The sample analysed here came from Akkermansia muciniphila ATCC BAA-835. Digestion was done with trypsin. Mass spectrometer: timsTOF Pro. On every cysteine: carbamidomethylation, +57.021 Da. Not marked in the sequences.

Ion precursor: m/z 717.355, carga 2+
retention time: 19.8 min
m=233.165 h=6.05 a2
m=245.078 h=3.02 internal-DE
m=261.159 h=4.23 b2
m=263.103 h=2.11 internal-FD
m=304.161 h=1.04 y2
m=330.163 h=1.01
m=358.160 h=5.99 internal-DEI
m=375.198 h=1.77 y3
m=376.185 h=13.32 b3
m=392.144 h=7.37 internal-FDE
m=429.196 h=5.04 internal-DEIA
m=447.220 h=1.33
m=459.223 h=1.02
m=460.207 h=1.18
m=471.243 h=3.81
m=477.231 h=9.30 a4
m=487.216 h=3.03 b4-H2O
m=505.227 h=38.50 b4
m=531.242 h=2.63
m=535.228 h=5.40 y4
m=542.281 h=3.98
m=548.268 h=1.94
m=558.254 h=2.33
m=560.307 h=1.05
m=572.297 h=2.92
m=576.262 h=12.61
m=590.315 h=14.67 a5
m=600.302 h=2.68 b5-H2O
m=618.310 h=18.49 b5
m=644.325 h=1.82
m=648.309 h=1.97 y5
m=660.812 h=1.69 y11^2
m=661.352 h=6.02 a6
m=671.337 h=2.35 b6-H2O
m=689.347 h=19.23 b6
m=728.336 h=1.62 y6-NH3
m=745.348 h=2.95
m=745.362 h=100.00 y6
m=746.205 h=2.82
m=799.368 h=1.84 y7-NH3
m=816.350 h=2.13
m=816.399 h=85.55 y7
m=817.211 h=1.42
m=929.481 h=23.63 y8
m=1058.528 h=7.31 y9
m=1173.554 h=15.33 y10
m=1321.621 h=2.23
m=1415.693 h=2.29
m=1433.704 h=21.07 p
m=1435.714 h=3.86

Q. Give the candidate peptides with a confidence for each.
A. {"LFDEIAPLCAER": "very strong, 99%"}

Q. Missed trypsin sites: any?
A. None were missed.

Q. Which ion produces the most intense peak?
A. The signal at m/z 745.362 corresponds to y6, namely the last 6 residues (PLCAER), charge 1+.

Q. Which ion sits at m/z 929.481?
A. The ion y8 accounts for m/z 929.481: the last 8 residues (IAPLCAER), charge 1+.

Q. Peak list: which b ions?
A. b2, b3, b4, b5 and b6.